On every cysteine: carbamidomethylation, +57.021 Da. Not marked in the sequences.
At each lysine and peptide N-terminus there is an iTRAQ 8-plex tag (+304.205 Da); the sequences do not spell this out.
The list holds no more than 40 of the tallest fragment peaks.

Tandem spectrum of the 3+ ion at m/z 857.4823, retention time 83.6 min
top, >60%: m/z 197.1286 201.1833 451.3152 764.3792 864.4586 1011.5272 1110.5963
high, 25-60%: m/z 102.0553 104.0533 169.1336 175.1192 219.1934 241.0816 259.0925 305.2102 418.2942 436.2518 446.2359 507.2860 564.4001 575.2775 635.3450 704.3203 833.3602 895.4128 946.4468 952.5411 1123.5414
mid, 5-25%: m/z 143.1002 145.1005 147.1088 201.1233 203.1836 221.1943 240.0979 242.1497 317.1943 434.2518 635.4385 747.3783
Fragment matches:
m/z 451.3152: y1
m/z 1011.5272: b6
m/z 1110.5963: b7
m/z 864.4586: b5
m/z 564.4001: y2
m/z 104.0533: immonium M
m/z 952.5411: y6
m/z 305.2102: intact tag
m/z 102.0553: immonium E
m/z 635.4385: y3
m/z 747.3783: b4-H2O
m/z 434.2518: b1
Suggested sequence: ETETVFVPVIQAGMEALK
Conf.: 0.90
Not ruled out: none
PTMs: only the fixed ones | Precursor error: -1.4 ppm | Explained intensity: 34% | Backbone bonds with an ion: 8 of 17 | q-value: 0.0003 | Protein match: Protein transport protein Sec24C (SEC24C, P53992) | Taxon: Homo sapiens | Precursor neutral mass: 2569.425 Da | Residues the ladder does not order: T2-V5, P8-A12, G13-E15

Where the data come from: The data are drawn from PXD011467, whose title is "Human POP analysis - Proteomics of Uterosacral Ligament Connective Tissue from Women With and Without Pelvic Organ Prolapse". The origin of the sample is Homo sapiens. Protease: trypsin. MS used: Q Exactive.